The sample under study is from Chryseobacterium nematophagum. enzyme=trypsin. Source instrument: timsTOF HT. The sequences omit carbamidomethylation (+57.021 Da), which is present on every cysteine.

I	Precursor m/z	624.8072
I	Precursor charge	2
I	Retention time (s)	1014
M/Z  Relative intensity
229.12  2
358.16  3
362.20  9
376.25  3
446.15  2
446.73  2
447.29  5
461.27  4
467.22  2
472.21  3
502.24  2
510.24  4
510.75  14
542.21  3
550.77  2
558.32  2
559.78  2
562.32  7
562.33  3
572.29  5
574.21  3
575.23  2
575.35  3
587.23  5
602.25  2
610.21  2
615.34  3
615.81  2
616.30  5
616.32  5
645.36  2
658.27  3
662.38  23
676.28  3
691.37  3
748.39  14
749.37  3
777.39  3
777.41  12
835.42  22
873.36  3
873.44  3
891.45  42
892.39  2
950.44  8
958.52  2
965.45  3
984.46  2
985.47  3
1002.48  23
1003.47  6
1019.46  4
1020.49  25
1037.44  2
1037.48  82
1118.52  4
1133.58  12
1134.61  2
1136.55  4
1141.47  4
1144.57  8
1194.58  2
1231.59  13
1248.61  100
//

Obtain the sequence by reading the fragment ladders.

With a charge of 2+, the precursor at m/z 624.8072 amounts to 1247.600 Da as a neutral molecule.

In the y series, reading runs from the C-terminus and begins at water plus a proton (19.018):
y(n) 376.25: +357.23 = a stretch of undetermined residues
y(n) 447.29: +71.04 = A
y(n) 575.35: +128.06 = Q
y(n) 662.38: +87.03 = S
y(n) 777.41: +115.03 = D
y(n) 891.45: +114.04 = N
y(n) 1020.49: +129.04 = E
y(n) 1133.58: +113.09 = L/I
Spacing between the final y ion and MH+: 115.03 = D

b-ion ladder, read starting at the N-terminus, from a single proton (1.007):
b2 229.12: +228.11 = a gap (could be D + L/I, or E + V, or M + P, in either order)
b3 358.16: +129.04 = E
b4 472.21: +114.05 = N
b5 587.23: +115.02 = D
b(n) 873.36: +286.13 = a stretch of undetermined residues
Spacing between the final b ion and MH+ minus water: 357.24 = a stretch of undetermined residues

What the steps support is DLENDSQA<gap 357.23>; they leave the rest open. I and L are not distinguished.

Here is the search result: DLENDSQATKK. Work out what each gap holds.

TKK weighs 357.238, for the gap of 357.23.
The peptide's calculated mass is 1247.599 Da.

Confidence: almost certain, 99%
Fragment ions: 229.12 -> b2; 358.16 -> b3; 376.25 -> y3; 446.15 -> internal ENDS; 447.29 -> y4; 472.21 -> b4; 502.24 -> y9-NH3²⁺; 510.75 -> y9²⁺; 558.32 -> y5-NH3; 575.35 -> y5; 587.23 -> b5; 615.81 -> p-H2O²⁺; 616.30 -> p-NH3²⁺; 645.36 -> y6-NH3; 662.38 -> y6; 777.41 -> y7; 873.36 -> b8; 873.44 -> y8-H2O; 891.45 -> y8; 1002.48 -> y9-H2O; 1003.47 -> y9-NH3; 1020.49 -> y9; 1133.58 -> y10; 1248.61 -> p
Apparently also in the isolation window: IVSDSGETVNTK [z=2] - 362.20 -> y3; 461.27 -> y4; 562.32 -> y5; 691.37 -> y6; 748.39 -> y7; 835.42 -> y8; 950.44 -> y9; 1037.48 -> y10; 1136.55 -> y11